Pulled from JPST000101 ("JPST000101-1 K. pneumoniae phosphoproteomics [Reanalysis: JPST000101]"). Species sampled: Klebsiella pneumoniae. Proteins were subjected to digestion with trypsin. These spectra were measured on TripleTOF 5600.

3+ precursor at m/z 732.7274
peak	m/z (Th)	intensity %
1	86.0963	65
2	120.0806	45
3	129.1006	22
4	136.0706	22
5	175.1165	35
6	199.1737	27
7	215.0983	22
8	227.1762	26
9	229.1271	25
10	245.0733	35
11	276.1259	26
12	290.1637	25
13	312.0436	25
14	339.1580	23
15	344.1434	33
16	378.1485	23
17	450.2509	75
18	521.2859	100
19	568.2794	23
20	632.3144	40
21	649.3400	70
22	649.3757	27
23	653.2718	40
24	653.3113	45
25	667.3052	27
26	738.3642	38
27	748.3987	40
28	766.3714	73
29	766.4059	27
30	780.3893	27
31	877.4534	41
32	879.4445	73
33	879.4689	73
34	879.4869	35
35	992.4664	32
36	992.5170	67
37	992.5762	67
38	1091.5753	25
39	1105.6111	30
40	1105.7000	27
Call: VTEEHGILLIVDEVQAGFAR (prob. 99%)
Modifications: none | Elemental formula: C98H158N26O31 | Calculated mass: 2195.1586 Da | Precursor error: +0.8 ppm | Matched intensity: 50% | Bond coverage: 10 of 19
Peaks accounted for: 175.1165 -> y_1, 450.2509 -> y_4, 521.2859 -> y_5, 649.3400 -> y_6, 748.3987 -> y_7, 877.4534 -> y_8, 992.4664 -> y_9, 766.3714 -> b_7, 879.4689 -> b_8, 1105.6111 -> b_10, 229.1271 -> y_2-NH3, 632.3144 -> y_6-NH3, 227.1762 -> int. IL, 344.1434 -> int. VDE, 86.0963 -> immonium L/I, 120.0806 -> immonium F